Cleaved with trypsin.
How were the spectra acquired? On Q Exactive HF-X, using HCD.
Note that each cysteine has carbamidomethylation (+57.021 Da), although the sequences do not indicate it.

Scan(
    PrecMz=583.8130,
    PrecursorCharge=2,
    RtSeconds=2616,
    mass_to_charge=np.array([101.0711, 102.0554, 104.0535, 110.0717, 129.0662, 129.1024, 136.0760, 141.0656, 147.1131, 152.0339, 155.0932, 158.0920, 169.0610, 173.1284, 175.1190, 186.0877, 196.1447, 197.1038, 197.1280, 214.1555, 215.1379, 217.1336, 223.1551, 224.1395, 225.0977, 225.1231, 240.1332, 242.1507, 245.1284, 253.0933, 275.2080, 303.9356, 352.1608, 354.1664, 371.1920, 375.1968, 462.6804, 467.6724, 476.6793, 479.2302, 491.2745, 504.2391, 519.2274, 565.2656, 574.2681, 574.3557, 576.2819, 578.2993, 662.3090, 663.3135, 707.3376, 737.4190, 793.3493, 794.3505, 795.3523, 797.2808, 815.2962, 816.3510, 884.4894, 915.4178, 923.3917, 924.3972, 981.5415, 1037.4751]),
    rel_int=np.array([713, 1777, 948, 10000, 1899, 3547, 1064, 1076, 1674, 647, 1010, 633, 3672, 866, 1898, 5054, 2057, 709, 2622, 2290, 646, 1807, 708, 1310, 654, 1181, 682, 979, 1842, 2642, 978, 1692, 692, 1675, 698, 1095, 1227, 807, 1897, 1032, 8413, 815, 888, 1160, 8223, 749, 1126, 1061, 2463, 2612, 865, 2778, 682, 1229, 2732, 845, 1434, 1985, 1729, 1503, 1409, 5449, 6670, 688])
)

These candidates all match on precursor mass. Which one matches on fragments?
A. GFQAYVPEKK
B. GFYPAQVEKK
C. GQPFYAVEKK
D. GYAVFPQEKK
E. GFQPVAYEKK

Candidate C, GQPFYAVEKK. b and y ions matched in the spectrum: 2 for A, 2 for B, 8 for C, 2 for D and 3 for E.

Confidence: 0.99
Annotated peaks: 147.1131 y1; 275.2080 y2; 574.3557 y5; 737.4190 y6; 884.4894 y7; 981.5415 y8; 491.2745 y8 2+; 186.0877 b2; 129.1024 y1-H2O; 169.0610 b2-NH3; 158.0920 a2; 479.2302 internal-PFYA; 578.2993 internal-PFYAV; 707.3376 internal-PFYAVE; 101.0711 imm. Q; 102.0554 imm. E; 136.0760 imm. Y
Probably mixed in: QLEMSAEAER [z=2] - 175.1190 y1; 242.1507 b2; 371.1920 b3; 375.1968 y3; 504.2391 y4; 662.3090 y6; 793.3493 y7